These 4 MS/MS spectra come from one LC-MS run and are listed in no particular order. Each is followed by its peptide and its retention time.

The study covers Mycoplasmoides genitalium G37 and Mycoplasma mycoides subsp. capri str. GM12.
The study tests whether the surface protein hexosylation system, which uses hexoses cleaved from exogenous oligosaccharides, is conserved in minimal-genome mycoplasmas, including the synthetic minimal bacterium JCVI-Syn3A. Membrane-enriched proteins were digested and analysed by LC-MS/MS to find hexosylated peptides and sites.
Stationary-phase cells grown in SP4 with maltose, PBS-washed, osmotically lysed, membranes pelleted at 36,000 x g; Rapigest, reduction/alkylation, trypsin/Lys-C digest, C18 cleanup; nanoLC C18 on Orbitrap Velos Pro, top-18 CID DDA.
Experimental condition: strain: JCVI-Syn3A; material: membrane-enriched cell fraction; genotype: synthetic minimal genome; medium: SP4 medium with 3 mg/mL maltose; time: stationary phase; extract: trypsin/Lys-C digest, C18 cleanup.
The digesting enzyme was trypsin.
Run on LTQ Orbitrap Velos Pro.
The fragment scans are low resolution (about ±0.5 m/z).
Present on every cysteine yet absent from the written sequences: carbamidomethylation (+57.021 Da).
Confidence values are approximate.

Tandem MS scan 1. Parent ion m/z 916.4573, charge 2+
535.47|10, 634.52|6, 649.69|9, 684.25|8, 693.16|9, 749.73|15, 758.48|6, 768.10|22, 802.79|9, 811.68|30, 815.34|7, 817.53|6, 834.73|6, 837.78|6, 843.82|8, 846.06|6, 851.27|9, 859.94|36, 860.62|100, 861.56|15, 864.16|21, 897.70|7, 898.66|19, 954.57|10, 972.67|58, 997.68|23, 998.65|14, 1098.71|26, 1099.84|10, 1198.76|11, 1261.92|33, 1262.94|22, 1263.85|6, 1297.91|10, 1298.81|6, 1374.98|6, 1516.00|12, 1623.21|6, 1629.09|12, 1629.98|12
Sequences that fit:
#1 IPSCIYTHPEVSMIGK 99%
Explained peaks: 535.47 [y5], 634.52 [y6], 649.69 [b11++], 693.16 [b12++], 749.73 [b13-H2O++], 758.48 [b13++], 768.10 [y13++], 802.79 [y14-H2O++], 811.68 [y14++], 815.34 [b14++], 817.53 [b7-H2O], 834.73 [b15-H2O++], 843.82 [b15++], 851.27 [y15-H2O++], 859.94 [y15++], 860.62 [y8], 861.56 [y8 isotope], 954.57 [b8-H2O], 972.67 [b8], 997.68 [y9], 998.65 [y9 isotope], 1098.71 [y10], 1099.84 [y10 isotope], 1198.76 [b10], 1261.92 [y11], 1262.94 [y11 isotope], 1297.91 [b11], 1298.81 [b11 isotope], 1374.98 [y12], 1516.00 [b13], 1629.09 [b14], 1629.98 [b14 isotope]
Retention time: 36.0 min

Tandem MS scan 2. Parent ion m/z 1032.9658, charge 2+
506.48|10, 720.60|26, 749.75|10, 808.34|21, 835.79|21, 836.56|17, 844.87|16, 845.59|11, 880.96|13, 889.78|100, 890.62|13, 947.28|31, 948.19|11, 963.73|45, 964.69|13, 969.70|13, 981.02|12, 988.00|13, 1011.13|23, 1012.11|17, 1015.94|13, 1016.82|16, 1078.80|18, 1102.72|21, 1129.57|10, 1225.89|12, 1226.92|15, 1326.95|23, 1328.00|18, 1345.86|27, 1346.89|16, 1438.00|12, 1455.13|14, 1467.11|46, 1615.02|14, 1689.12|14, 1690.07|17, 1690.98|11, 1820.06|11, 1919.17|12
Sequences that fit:
#1 TADYCQTFDKDTLEMVK 99%
Explained peaks: 506.48 [y4], 720.60 [y6], 808.34 [y13++], 835.79 [y7], 889.78 [y14++], 947.28 [y15++], 963.73 [y8], 964.69 [y8 isotope], 969.70 [b8-H2O], 1078.80 [y9], 1102.72 [b9], 1225.89 [y10], 1326.95 [y11], 1328.00 [y11 isotope], 1345.86 [b11], 1346.89 [b11 isotope], 1438.00 [y12-NH3], 1455.13 [y12], 1615.02 [y13], 1689.12 [b14], 1690.07 [b14 isotope], 1820.06 [b15], 1919.17 [b16]
Retention time: 36.8 min

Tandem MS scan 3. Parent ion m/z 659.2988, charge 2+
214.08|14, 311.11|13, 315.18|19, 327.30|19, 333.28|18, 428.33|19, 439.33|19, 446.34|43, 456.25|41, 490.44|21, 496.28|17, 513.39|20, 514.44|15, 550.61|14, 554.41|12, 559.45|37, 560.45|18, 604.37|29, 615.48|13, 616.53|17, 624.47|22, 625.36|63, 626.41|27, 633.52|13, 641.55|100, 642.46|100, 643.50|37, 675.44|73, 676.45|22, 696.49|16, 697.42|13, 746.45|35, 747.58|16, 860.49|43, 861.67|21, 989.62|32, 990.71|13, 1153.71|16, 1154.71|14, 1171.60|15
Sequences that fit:
#1 EAQENAANDEVK 99%
Explained peaks: 311.11 [b3-H2O], 490.44 [y4], 554.41 [b5-H2O], 559.45 [y10++], 604.37 [y5], 625.36 [b6-H2O], 626.41 [b6-H2O isotope], 675.44 [y6], 676.45 [y6 isotope], 746.45 [y7], 747.58 [y7 isotope], 860.49 [y8], 861.67 [y8 isotope], 989.62 [y9], 990.71 [y9 isotope], 1171.60 [b11]
Retention time: 20.4 min

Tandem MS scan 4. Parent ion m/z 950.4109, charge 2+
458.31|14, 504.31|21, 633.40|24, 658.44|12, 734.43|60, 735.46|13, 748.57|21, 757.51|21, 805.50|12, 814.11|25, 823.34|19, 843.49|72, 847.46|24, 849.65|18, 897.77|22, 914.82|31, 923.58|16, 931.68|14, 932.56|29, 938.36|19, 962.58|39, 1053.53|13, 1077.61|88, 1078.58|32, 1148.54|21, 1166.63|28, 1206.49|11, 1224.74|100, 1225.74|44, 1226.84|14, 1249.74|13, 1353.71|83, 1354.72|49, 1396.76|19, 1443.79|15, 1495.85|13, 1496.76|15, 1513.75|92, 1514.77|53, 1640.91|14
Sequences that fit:
#1 SDALCEFDDLTEDELK 99%
Explained peaks: 504.31 [y4], 633.40 [y5], 658.44 [b6-H2O], 734.43 [y6], 735.46 [y6 isotope], 748.57 [y12-H2O++], 757.51 [y12++], 805.50 [b7-H2O], 814.11 [y13++], 823.34 [b7], 847.46 [y7], 849.65 [y14++], 938.36 [b8], 962.58 [y8], 1053.53 [b9], 1077.61 [y9], 1078.58 [y9 isotope], 1148.54 [b10-H2O], 1166.63 [b10], 1224.74 [y10], 1225.74 [y10 isotope], 1249.74 [b11-H2O], 1353.71 [y11], 1354.72 [y11 isotope], 1396.76 [b12], 1495.85 [y12-H2O], 1496.76 [y12-NH3], 1513.75 [y12], 1514.77 [y12 isotope], 1640.91 [b14]
Retention time: 40.9 min